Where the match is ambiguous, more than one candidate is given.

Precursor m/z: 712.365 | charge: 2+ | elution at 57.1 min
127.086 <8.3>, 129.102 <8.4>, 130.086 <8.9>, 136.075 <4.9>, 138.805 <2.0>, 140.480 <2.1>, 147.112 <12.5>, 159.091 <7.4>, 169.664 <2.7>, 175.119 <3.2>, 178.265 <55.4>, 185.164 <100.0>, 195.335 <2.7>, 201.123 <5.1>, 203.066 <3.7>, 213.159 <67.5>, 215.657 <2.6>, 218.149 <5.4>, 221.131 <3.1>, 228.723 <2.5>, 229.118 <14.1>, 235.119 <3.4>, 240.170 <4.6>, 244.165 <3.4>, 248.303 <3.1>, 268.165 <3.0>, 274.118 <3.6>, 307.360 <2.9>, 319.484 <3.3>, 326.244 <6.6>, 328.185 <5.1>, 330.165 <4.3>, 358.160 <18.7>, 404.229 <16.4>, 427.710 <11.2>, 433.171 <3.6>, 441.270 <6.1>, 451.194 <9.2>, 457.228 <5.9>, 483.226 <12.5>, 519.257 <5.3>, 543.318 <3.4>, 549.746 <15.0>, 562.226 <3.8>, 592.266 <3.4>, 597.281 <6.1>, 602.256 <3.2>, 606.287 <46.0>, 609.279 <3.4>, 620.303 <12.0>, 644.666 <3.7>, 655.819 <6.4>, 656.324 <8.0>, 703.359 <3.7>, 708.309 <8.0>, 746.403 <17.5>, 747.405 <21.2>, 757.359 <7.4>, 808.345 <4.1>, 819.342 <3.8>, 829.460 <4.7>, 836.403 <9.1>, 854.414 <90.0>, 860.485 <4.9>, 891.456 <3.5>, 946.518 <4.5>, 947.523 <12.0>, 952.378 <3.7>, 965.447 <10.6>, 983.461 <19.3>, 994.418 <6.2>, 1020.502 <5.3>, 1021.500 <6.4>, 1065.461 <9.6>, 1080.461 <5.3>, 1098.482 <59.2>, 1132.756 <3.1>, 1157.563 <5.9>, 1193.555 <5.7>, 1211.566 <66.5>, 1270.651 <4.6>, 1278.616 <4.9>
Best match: LVIDEPHTDWAK
Probability: 99%
Lower-ranked matches: none
Modifications: none | Cleavages seen: 11 of 11 | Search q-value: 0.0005 | Source protein: Synapsin-1 (SYN1, A0A096NAC9) | Measured neutral mass: 1422.715 Da | Termini: one end was not made by the enzyme | Residues the ladder does not order: none
Annotation: 185.164: a(2); 854.414: y(7); 213.159: b(2); 1211.566: y(10); 1098.482: y(9); 606.287: y(10)++; 983.461: y(8); 358.160: internal IDE; 404.229: y(3); 549.746: y(9)++; 229.118: internal ID; 483.226: y(8)-H2O++; 147.112: y(1); 620.303: y(5); 427.710: y(7)++; 965.447: y(8)-H2O; 451.194: internal PHTD; 836.403: y(7)-H2O; 130.086: y(1)-NH3; 129.102: y(1)-H2O; 708.309: internal PHTDWA; 656.324: y(11)++ M+1; 757.359: y(6); 159.091: imm W; 326.244: b(3); 1021.500: b(9) M+1; 655.819: y(11)++; 597.281: y(10)-H2O++; 441.270: b(4); 457.228: internal VIDE; 1193.555: y(10)-H2O; 218.149: y(2); 519.257: y(4); 1020.502: b(9); 328.185: internal VID; 201.123: y(2)-NH3; 703.359: precursor-H2O++; 235.119: internal PH

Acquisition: Sample conditions: organism: Papio (baboon). The digest was prepared with trypsin. Acquisition: HCD on Orbitrap Fusion Lumos.